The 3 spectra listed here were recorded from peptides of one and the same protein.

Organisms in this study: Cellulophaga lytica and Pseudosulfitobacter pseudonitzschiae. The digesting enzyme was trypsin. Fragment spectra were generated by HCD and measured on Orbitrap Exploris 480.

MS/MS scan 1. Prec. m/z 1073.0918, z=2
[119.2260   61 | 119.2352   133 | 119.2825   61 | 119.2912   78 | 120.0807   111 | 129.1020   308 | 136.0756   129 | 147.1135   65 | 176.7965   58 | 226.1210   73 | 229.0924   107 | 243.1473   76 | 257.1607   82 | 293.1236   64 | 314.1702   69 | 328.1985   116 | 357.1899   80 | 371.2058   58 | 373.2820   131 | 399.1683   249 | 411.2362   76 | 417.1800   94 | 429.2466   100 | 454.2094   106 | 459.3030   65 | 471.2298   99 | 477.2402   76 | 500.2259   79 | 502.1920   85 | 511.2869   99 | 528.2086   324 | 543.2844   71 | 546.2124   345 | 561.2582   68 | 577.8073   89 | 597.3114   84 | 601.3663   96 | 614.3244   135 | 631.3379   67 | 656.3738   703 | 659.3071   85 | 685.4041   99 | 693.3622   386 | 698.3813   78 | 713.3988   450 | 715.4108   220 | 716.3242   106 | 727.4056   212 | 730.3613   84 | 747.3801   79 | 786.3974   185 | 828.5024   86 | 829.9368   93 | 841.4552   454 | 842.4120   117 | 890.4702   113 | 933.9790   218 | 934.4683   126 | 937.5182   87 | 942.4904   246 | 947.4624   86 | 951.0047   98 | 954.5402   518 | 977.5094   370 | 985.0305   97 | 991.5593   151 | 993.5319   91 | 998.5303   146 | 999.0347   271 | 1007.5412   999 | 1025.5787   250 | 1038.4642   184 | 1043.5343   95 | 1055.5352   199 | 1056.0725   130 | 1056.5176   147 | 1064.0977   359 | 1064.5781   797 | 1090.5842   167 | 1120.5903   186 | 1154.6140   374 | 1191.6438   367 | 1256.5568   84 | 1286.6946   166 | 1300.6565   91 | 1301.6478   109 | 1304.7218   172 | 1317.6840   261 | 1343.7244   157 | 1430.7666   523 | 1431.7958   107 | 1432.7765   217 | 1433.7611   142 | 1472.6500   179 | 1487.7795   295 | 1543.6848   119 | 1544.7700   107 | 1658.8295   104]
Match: KGAATNAVQIAEYLNNNKLL
Conf.: 99%
Other candidates: none in contention
Peak identities: 136.0756 = imm. Y | 229.0924 = internal NN | 243.1473 = internal NK | 257.1607 = b3 | 314.1702 = internal IAE | 328.1985 = b4 | 357.1899 = internal NNK | 373.2820 = y3 | 411.2362 = b5-H2O | 429.2466 = b5 | 471.2298 = internal NNNK | 543.2844 = b6 | 577.8073 = b12^2+ | 601.3663 = y5 | 614.3244 = b7 | 685.4041 = a8 | 698.3813 = y6-NH3 | 713.3988 = b8 | 715.4108 = y6 | 828.5024 = y7 | 829.9368 = b16^2+ | 841.4552 = b9 | 937.5182 = b10-NH3 | 942.4904 = b18-NH3^2+ | 951.0047 = b18^2+ | 954.5402 = b10 | 991.5593 = y8 | 998.5303 = b19-H2O^2+ | 999.0347 = b19-NH3^2+ | 1007.5412 = b19^2+ | 1025.5787 = b11 | 1064.0977 = p-H2O^2+ | 1064.5781 = p-NH3^2+ | 1120.5903 = y9 | 1154.6140 = b12 | 1191.6438 = y10 | 1286.6946 = y11-H2O | 1300.6565 = b13-NH3 | 1304.7218 = y11 | 1317.6840 = b13 | 1430.7666 = b14 | 1432.7765 = y12 | 1658.8295 = b16

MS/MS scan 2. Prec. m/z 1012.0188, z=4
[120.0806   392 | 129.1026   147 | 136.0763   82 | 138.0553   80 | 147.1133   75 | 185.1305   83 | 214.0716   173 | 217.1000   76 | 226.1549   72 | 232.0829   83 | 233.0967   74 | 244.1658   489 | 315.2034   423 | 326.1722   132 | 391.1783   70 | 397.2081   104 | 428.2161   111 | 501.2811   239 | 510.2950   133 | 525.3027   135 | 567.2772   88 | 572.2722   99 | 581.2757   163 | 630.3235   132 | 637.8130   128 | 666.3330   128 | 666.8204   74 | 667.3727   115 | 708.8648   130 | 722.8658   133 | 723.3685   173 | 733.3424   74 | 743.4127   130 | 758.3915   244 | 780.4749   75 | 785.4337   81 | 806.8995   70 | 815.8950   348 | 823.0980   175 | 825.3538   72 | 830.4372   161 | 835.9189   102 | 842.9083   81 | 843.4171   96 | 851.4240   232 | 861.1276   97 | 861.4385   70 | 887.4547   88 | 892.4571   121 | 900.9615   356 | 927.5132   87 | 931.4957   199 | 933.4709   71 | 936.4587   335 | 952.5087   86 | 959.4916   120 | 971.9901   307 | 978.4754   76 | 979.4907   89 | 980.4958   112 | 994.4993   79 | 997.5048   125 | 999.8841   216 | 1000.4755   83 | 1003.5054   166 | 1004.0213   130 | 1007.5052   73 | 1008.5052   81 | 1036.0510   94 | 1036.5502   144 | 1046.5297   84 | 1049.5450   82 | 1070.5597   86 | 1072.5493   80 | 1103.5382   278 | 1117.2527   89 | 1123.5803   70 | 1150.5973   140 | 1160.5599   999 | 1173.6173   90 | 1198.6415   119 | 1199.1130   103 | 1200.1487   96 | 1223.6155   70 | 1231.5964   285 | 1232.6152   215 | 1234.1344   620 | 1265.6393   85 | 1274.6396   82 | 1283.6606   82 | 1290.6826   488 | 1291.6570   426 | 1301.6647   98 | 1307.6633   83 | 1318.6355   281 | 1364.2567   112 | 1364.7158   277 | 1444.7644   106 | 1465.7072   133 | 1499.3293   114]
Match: MTYNGKEHTVIGLADAVAAKPDLAIFSAGGDTSLEWAPK
Conf.: 99%
Other candidates: none in contention
Peak identities: 120.0806 = imm. F | 129.1026 = y1-H2O | 136.0763 = imm. Y | 147.1133 = y1 | 185.1305 = internal LA | 226.1549 = y2-H2O | 233.0967 = b2 | 244.1658 = y2 | 315.2034 = y3 | 326.1722 = internal PDL | 397.2081 = internal PDLA | 501.2811 = y4 | 510.2950 = internal PDLAI | 572.2722 = b10-H2O^2+ | 581.2757 = b10^2+ | 630.3235 = y5 | 637.8130 = b11^2+ | 666.3330 = b12^2+ | 722.8658 = b13^2+ | 723.3685 = b21^3+ | 733.3424 = y14^2+ | 743.4127 = y6 | 758.3915 = b14^2+ | 806.8995 = b15-H2O^2+ | 815.8950 = b15^2+ | 823.0980 = b24^3+ | 830.4372 = y7 | 842.9083 = b16-NH3^2+ | 843.4171 = b16-NH3^2+ M+1 | 851.4240 = b16^2+ | 900.9615 = b17^2+ | 931.4957 = y8 | 936.4587 = b18^2+ | 971.9901 = b19^2+ | 979.4907 = y19-NH3^2+ | 1007.5052 = p-H2O^4+ | 1036.0510 = b20^2+ | 1036.5502 = b20^2+ M+1 | 1046.5297 = y9 | 1072.5493 = b32^3+ | 1103.5382 = y10 | 1160.5599 = y11 | 1198.6415 = b23^2+ | 1199.1130 = y24-H2O^2+ | 1231.5964 = y12 | 1234.1344 = b24^2+ | 1265.6393 = y25^2+ | 1274.6396 = b11 | 1290.6826 = b25^2+ | 1318.6355 = y13 | 1465.7072 = y14

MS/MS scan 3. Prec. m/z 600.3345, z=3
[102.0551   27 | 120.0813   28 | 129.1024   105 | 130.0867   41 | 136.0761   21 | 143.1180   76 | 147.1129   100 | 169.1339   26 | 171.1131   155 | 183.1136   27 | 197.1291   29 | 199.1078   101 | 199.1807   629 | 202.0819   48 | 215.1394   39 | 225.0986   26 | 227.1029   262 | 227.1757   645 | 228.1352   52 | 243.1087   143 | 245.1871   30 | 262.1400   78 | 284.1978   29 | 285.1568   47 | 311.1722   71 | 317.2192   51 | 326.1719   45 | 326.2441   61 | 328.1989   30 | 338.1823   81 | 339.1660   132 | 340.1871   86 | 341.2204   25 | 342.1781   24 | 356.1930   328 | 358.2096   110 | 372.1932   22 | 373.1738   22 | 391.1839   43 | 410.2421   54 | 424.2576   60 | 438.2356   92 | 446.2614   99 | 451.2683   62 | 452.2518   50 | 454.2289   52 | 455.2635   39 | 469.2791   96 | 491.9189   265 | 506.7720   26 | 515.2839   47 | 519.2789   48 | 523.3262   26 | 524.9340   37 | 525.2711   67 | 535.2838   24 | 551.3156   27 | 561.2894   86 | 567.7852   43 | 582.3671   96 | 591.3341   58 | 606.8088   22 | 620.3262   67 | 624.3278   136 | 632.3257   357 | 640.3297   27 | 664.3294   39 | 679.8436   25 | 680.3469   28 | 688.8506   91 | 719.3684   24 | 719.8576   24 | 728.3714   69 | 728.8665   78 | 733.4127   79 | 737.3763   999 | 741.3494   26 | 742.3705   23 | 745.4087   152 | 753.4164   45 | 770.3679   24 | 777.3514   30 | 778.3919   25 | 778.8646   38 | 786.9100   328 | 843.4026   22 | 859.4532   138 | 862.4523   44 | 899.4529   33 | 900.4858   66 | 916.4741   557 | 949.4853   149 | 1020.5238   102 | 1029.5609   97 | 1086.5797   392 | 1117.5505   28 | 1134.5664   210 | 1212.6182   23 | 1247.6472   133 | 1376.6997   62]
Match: LIVPEINASELTKEDK
Conf.: 99%
Other candidates: none in contention
Peak identities: 102.0551 = imm. E | 129.1024 = y1-H2O | 130.0867 = y1-NH3 | 147.1129 = y1 | 169.1339 = internal VP-CO | 197.1291 = internal VP | 199.1078 = internal PE-CO | 199.1807 = a2 | 215.1394 = internal LT | 227.1029 = internal PE | 227.1757 = b2 | 228.1352 = internal IN | 262.1400 = y2 | 326.1719 = internal VPE | 326.2441 = b3 | 340.1871 = internal PEI | 373.1738 = y3-H2O | 391.1839 = y3 | 454.2289 = internal PEIN | 491.9189 = y13^3+ | 519.2789 = y4 | 525.2711 = internal PEINA | 567.7852 = y10^2+ | 620.3262 = y5 | 624.3278 = y11^2+ | 679.8436 = y12-H2O^2+ | 680.3469 = y12-H2O^2+ M+1 | 688.8506 = y12^2+ | 728.3714 = y13-H2O^2+ | 728.8665 = y13-NH3^2+ | 733.4127 = y6 | 737.3763 = y13^2+ | 778.3919 = y14-NH3^2+ | 786.9100 = y14^2+ | 862.4523 = y7 | 949.4853 = y8 | 1020.5238 = y9 | 1134.5664 = y10 | 1247.6472 = y11 | 1376.6997 = y12

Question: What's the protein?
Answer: Aspartate-semialdehyde dehydrogenase (asd, F0RG43, Cellulophaga lytica).

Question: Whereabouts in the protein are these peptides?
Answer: MTYNGKEHTVIGLADAVAAKPDLAIFSAGGDTSLEWAPK (43-81), LIVPEINASELTKEDK (104-119), KGAATNAVQIAEYLNNNKLL (310-329).

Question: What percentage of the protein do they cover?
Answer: Coverage by residue: 75 of 329 (23%).